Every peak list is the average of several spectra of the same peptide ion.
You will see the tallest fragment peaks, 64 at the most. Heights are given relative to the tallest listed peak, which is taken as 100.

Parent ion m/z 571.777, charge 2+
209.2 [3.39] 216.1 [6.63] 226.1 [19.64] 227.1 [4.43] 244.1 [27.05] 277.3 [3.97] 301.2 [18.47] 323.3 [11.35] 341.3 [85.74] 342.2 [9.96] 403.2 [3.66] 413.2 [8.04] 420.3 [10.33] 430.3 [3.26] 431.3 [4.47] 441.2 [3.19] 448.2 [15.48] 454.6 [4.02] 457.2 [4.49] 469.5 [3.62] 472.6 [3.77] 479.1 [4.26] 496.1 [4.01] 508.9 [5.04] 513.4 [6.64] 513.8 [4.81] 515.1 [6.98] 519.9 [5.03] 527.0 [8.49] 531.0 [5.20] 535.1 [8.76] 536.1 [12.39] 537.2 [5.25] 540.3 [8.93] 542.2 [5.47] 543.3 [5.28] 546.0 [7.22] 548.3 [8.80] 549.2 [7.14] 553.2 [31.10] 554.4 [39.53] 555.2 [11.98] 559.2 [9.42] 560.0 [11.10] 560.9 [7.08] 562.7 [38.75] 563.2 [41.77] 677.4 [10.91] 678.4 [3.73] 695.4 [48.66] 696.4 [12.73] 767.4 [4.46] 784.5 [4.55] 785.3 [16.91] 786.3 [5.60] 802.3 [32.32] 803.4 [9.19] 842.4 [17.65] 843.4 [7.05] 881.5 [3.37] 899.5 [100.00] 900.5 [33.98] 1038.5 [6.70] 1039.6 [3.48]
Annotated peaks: y3 +PPK at 341.3, y6 +EPQ at 695.4, y7 +F at 842.4, y8 +G at 899.5, b3 +NEG at 301.2, b4 +F at 448.2, b7 +EPQ at 802.3, y3-H2O at 323.3, y6-H2O at 677.4, b4-H2O at 430.3, b4-NH3 at 431.3, b5-H2O at 559.2, b7-NH3 at 785.3, a2 at 216.1, a4 at 420.3, b2-H2O or y2-H2O at 226.1, b2 or y2 at 244.1, precursor-H2O²⁺ at 563.2, y6+i at 696.4, b7-NH3+i at 786.3, b7+i at 803.4, y7+i at 843.4, y8+i at 900.5
Peptide candidates:
#1 NEGFEPQPPK [secure]
Calculated mass: 1141.5404 Da; Explained intensity: 62%; Source protein: Intermembrane lipid transfer protein vps1302 (vps1302, O42926); Protein positions: 405-414; Species: Schizosaccharomyces pombe

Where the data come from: The sample material stems from Schizosaccharomyces pombe. Precursors were fragmented using CID. The fragment scans are low resolution (about ±0.5 m/z).